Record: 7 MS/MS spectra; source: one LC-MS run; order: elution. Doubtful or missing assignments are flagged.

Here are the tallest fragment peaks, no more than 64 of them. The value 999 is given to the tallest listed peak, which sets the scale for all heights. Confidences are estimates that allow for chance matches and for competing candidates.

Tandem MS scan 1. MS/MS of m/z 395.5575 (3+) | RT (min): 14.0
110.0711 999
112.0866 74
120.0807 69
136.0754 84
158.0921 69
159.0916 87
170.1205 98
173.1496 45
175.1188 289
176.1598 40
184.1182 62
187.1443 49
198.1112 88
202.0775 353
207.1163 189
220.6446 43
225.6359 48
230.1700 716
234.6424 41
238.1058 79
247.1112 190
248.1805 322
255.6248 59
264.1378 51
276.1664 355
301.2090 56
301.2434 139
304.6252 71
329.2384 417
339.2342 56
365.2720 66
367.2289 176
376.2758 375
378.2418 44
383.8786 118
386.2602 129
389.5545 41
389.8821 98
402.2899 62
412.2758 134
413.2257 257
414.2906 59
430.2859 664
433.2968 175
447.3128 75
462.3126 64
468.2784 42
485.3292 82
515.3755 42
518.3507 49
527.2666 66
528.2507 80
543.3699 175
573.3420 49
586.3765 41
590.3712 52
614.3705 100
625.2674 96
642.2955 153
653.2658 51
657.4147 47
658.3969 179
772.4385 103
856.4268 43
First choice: [+229.1629]-VTLN[+0.9840]NHTR
Match probability: 0.80
Competing matches: [+229.1629]-VTLNN[+0.9840]HTR (confidence 0.20)
Fragment assignments (best match): 110.0711 Imm-H, 112.0866 Imm-R-NH3, 158.0921 y1-NH3, 175.1188 y1, 198.1112 y3-H2O++, 207.1163 y3++, 230.1700 intact tag, 255.6248 y4-NH3++, 264.1378 y4++, 276.1664 y2, 301.2434 a1, 329.2384 b1, 389.5545 parent-H2O+++, 389.8821 parent-NH3+++, 402.2899 a2, 412.2758 b2-H2O, 413.2257 y3, 430.2859 b2, 515.3755 a3, 527.2666 y4, 543.3699 b3, 625.2674 y5-NH3, 642.2955 y5, 658.3969 b4, 772.4385 b5, 856.4268 y7

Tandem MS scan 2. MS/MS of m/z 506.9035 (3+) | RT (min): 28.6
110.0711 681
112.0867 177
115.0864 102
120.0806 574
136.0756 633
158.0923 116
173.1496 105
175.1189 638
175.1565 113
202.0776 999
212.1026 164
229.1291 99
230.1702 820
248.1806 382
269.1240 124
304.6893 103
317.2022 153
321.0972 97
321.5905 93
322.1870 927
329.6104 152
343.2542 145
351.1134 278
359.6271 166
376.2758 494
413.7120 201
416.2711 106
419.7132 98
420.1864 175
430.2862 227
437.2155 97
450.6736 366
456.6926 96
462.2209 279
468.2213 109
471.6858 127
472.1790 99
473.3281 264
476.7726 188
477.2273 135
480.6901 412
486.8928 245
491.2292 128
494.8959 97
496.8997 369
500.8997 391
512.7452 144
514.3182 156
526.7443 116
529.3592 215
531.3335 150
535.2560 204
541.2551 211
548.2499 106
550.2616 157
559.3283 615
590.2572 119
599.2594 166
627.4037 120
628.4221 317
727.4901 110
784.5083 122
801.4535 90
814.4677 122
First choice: [+229.1629]-SLEIENEDFR with a calcium ion in place of two protons (+37.947 Da); the site is not settled
Match probability: 0.90
Fragment assignments: 112.0867 Imm-R-NH3, 120.0806 Imm-F, 158.0923 y1-NH3, 175.1189 y1, 230.1702 intact tag, 317.2022 b1, 322.1870 y2, 351.1134 y5-NH3++, 359.6271 y5++, 420.1864 y3-NH3, 430.2862 b2, 437.2155 y3, 471.6858 y7-H2O++, 472.1790 y7-NH3++, 480.6901 y7++, 500.8997 parent-H2O+++, 531.3335 a3, 559.3283 b3, 801.4535 b5

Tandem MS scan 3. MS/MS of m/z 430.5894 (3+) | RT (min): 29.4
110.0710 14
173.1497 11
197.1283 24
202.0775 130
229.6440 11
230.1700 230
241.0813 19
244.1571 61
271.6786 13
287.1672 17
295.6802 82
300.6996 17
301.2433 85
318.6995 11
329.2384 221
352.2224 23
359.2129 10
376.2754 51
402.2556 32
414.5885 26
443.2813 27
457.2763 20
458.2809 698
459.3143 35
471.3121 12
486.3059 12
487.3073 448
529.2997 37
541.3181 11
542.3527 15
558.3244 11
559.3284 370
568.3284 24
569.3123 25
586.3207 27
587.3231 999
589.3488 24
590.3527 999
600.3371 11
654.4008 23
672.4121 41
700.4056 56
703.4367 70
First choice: [+229.1629]-VEEIMT[-18.0106]K[+229.1629]
Match probability: 0.85
Competing matches: something else (confidence 0.15)
Fragment assignments: 230.1700 intact tag, 287.1672 y3-NH3++, 295.6802 y3++, 301.2433 a1, 329.2384 b1, 352.2224 y4++, 376.2754 y1, 458.2809 b2, 459.3143 y2, 559.3284 a3, 569.3123 b3-H2O, 587.3231 b3, 590.3527 y3, 672.4121 a4, 700.4056 b4, 703.4367 y4

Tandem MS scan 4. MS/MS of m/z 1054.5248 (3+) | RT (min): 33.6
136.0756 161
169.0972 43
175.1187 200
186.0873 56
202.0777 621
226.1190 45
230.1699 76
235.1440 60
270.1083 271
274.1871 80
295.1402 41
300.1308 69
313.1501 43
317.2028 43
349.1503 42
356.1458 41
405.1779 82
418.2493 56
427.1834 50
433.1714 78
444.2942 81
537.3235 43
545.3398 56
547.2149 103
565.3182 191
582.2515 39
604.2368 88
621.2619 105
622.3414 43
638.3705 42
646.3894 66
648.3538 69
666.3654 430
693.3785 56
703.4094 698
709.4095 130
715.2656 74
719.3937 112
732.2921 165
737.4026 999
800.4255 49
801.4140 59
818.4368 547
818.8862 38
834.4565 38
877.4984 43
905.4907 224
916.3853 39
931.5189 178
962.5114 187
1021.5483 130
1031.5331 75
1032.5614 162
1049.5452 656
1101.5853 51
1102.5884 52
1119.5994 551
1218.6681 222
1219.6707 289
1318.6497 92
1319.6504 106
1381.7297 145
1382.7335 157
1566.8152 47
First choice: [+229.1629]-STFTAPAGSPGDYNGQYVSTLN[+0.9840]GTTGIVR
Match probability: 0.99
Fragment assignments: 136.0756 Imm-Y, 169.0972 AP internal, 175.1187 y1, 186.0873 GQ internal, 226.1190 PAG internal, 230.1699 intact tag, 270.1083 PGD internal, 274.1871 y2, 300.1308 NGQ internal, 313.1501 PAGS internal, 317.2028 b1, 349.1503 GQY internal, 418.2493 b2, 433.1714 PGDY internal, 444.2942 y4, 537.3235 a3, 545.3398 y5, 547.2149 PGDYN internal, 565.3182 b3, 604.2368 PGDYNG internal, 638.3705 a4, 646.3894 y6, 648.3538 b4-H2O, 666.3654 b4, 703.4094 y7, 709.4095 a5, 719.3937 b5-H2O, 737.4026 b5, 800.4255 y8-H2O, 801.4140 y8-NH3, 818.4368 y8, 834.4565 b6, 877.4984 a7, 905.4907 b7, 931.5189 y9, 962.5114 b8, 1021.5483 a9, 1031.5331 b9-H2O, 1032.5614 y10, 1049.5452 b9, 1101.5853 y11-H2O, 1102.5884 y11-H2O isotope, 1119.5994 y11, 1218.6681 y12, 1219.6707 y12 isotope, 1318.6497 b12, 1319.6504 b12 isotope, 1381.7297 y13, 1382.7335 y13 isotope, 1566.8152 y15

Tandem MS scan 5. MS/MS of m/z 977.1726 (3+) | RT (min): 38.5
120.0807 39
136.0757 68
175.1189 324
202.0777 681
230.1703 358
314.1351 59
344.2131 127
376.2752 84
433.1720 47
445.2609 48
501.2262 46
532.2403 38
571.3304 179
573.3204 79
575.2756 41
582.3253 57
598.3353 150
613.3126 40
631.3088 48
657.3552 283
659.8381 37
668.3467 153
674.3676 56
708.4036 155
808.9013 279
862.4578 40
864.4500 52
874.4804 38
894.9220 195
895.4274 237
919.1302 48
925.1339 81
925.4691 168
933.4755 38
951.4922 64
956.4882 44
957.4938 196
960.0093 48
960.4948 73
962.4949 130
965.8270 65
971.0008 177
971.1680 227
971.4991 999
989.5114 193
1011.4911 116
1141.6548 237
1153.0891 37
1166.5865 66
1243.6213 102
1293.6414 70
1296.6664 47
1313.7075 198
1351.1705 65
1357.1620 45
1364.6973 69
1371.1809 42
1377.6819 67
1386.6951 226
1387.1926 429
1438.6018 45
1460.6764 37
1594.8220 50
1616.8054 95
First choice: [+229.1629]-NTGATISDITYLDGDK[+229.1629]GELFYR, carrying a sodium ion in place of a proton (+21.982 Da) at an undetermined site
Match probability: 0.45
Competing matches: [+229.1629]-NTGATLSDITYLDGDK[+229.1629]GELFYR + a sodium ion in place of a proton (+21.982 Da) (site open) (confidence 0.45)
Fragment assignments (best match): 120.0807 Imm-F, 136.0757 Imm-Y, 175.1189 y1, 230.1703 intact tag, 344.2131 b1, 445.2609 b2, 571.3304 y7++, 573.3204 b4, 598.3353 y4, 657.3552 y9++, 674.3676 b5, 874.4804 b7, 951.4922 y14-NH3++, 960.0093 y14++, 971.1680 parent-H2O+++, 971.4991 parent-NH3+++, 1011.4911 b8, 1141.6548 y7, 1166.5865 b18++, 1293.6414 y21++, 1296.6664 b20++, 1313.7075 y9, 1616.8054 b13

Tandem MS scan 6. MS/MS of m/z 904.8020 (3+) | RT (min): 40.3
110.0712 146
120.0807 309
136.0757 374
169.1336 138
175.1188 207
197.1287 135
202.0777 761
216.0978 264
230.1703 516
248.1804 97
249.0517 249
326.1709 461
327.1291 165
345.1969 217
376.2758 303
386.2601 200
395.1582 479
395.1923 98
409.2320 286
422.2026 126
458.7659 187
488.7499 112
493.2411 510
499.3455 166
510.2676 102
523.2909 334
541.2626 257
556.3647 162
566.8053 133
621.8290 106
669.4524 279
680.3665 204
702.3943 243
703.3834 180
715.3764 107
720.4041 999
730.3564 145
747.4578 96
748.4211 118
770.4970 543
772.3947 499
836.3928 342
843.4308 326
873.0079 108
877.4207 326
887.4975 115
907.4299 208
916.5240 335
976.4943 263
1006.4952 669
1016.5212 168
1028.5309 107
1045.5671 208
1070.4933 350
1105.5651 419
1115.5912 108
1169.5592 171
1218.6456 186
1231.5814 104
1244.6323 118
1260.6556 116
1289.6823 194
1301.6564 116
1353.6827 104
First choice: QPVNAPLPVESQVAIVYAGTENLM[+15.9949]R
Match probability: 0.90
Fragment assignments: 136.0757 Imm-Y, 175.1188 y1, 326.1709 PVE internal, 422.2026 b4-NH3, 493.2411 b5-NH3, 510.2676 b5, 541.2626 PVESQ internal, 702.3943 b7-H2O, 703.3834 b7-NH3, 715.3764 y6-CH4SO, 720.4041 b7, 772.3947 y7-CH4SO, 836.3928 y7, 843.4308 y8-CH4SO, 907.4299 y8, 916.5240 b9, 1006.4952 y9-CH4SO, 1045.5671 b10, 1070.4933 y9, 1105.5651 y10-CH4SO, 1169.5592 y10, 1218.6456 y11-CH4SO, 1260.6556 b12, 1289.6823 y12-CH4SO, 1353.6827 y12

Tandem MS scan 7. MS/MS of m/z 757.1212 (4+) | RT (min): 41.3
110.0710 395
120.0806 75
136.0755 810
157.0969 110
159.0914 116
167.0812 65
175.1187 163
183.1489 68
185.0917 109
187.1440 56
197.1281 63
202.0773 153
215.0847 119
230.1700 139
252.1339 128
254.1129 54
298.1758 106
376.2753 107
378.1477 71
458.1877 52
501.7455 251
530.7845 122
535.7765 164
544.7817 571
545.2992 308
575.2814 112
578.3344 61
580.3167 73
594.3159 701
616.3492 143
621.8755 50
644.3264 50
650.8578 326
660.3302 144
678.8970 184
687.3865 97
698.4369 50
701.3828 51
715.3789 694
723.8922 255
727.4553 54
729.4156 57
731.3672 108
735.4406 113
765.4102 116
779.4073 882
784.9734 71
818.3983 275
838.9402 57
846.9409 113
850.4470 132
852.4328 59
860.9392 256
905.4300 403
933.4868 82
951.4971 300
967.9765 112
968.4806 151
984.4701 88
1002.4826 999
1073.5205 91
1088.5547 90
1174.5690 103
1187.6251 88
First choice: [+229.1629]-GITDAYTHVLEQYMTAPSSADLQER
Match probability: 0.50
Competing matches: [+229.1629]-GLTDAYTHVLEQYMTAPSSADLQER (confidence 0.50)
Fragment assignments (best match): 110.0710 Imm-H, 136.0755 Imm-Y, 157.0969 PS-CO internal, 167.0812 PS-H2O internal, 175.1187 y1, 185.0917 PS internal, 230.1700 intact tag, 458.1877 PSSAD internal, 501.7455 y9++, 535.7765 b8-H2O++, 544.7817 b8++, 545.2992 y4, 594.3159 b9++, 616.3492 b4, 650.8578 b10++, 660.3302 y5, 687.3865 b5, 715.3789 b11++, 731.3672 y6, 779.4073 b12++, 818.3983 y7, 850.4470 b6, 852.4328 b13-NH3++, 860.9392 b13++, 905.4300 y8, 933.4868 b7-H2O, 951.4971 b7, 967.9765 b15-H2O++, 968.4806 b15-H2O++ isotope, 984.4701 y9-H2O, 1002.4826 y9, 1073.5205 y10, 1088.5547 b8, 1174.5690 y11, 1187.6251 b9

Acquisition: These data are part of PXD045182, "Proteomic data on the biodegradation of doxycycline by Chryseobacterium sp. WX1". Sample origin: Chryseobacterium sp. P567. The sample: strain: WX1; material: cells; time: 24 h; medium: doxycycline degradation medium. Digestion of the proteins employed trypsin. For these measurements the instrument was Orbitrap Exploris 480 and fragmentation was done by HCD.